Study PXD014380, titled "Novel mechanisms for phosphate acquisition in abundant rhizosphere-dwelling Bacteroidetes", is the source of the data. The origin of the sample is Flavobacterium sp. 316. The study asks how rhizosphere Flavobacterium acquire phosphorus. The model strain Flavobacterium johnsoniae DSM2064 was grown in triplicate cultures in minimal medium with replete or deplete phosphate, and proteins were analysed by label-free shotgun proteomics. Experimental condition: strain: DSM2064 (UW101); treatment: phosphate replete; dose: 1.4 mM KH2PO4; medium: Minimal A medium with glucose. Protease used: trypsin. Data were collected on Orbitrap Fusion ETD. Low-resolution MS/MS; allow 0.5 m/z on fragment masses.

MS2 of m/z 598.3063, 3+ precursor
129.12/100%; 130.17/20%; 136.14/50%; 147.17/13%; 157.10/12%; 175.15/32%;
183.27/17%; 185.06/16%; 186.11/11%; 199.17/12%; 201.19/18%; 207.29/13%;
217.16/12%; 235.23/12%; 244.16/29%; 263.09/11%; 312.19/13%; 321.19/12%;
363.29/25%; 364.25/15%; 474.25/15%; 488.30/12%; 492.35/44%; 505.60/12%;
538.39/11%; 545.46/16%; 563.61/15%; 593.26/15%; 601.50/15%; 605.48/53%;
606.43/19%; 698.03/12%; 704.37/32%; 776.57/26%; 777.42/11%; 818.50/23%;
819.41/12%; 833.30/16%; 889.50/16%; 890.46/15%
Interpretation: KLC(+57.02)C(+57.02)VDKANVLETSR (99%)
Modified residues: carbamidomethylation on C3 and carbamidomethylation on C4
Chemical formula: C73H129N23O25S2
Precursor error: -0.0 ppm
Neutral mass: 1791.897 Da
Annotated peaks:
ion	m/z
y1	175.15
y3	363.29
y4	492.35
y5	605.48
y6	704.37
y7	818.50
y8	889.50
y13++	776.57
y14++	833.30
b8++	488.30
b9++	545.46
y4-H2O	474.25
y5 13C	606.43
y7 13C	819.41